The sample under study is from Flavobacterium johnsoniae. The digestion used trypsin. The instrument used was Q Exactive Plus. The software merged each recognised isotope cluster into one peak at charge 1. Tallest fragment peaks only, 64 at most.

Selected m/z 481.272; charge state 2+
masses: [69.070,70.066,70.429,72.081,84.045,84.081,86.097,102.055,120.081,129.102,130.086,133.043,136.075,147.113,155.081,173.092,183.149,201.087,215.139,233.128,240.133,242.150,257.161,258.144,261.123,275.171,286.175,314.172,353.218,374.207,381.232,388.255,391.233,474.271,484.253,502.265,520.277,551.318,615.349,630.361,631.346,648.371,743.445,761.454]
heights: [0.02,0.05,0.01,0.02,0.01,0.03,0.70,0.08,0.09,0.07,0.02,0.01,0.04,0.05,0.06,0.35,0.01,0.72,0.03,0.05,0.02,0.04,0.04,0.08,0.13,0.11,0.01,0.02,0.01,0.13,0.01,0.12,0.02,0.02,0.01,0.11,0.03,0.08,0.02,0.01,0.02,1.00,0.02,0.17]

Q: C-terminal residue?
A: It is lysine (K).

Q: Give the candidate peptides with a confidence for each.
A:
#1 AEIPYLQK (0.99)

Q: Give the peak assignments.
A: imm(P) (70.066), imm(E-H2O) (84.045), imm(K-NH3) (84.081), imm(L/I) (86.097), imm(E) (102.055), y1-H2O (129.102), y1-NH3 (130.086), imm(Y) (136.075), y1 (147.113), a2 (173.092), b2 (201.087), PY-CO internal (233.128), LQ internal (242.150), y2-H2O (257.161), y2-NH3 (258.144), PY internal (261.123), y2 (275.171), a3 (286.175), b3 (314.172), IPY internal (374.207), y6 2+ (381.232), y3 (388.255), PYLQ internal (502.265), y4 (551.318), y5-NH3 (631.346), y5 (648.371), y6 (761.454)

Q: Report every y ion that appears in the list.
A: y1, y2, y3, y4, y5 and y6.

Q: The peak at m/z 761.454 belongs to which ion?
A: The ion y6 accounts for m/z 761.454: the last 6 residues (IPYLQK), charge 1+.

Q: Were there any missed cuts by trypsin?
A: The peptide contains none.